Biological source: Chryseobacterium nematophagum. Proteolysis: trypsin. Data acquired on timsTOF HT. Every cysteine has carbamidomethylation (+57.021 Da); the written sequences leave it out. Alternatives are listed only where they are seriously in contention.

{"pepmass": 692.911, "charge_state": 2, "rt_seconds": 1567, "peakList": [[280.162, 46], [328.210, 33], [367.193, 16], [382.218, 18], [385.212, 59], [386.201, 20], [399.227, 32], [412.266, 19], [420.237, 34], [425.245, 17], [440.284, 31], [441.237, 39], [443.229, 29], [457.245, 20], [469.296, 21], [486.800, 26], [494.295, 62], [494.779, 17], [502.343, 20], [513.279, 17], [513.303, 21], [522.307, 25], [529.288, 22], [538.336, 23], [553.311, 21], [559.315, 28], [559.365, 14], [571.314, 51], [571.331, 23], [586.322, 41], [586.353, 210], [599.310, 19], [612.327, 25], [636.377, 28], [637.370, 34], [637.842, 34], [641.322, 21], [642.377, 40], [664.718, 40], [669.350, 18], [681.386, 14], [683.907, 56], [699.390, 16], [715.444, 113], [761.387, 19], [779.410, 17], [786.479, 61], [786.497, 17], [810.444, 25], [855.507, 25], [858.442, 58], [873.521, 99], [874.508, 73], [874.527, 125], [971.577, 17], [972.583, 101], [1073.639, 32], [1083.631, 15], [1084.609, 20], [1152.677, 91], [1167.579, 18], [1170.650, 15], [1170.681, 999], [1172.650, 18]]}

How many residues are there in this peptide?
Peptide length = 15 residues.

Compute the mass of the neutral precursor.
1383.807 Da. Working: subtract the proton mass 1.00728 from the m/z, then multiply by 2.

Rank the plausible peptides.
LTPTVSAGVGAGVKK (99%)

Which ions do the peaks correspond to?
502.343 y5; 559.365 y6 +G; 715.444 y8 +GV; 786.479 y9 +A; 873.521 y10 +S; 972.583 y11 +V; 486.800 y11++; 1073.639 y12 +T; 1170.681 y13 +P; 636.377 y14++ +T; 855.507 y10-H2O; 1152.677 y13-H2O; 494.295 b5-H2O; 683.907 precursor-H2O++; 385.212 int(PTVS); 399.227 int(TPTV)

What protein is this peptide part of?
TolC family protein (D1631_15505, A0A3M7TJG0), residues 106 to 120 (other genes whose proteins hold it: 1).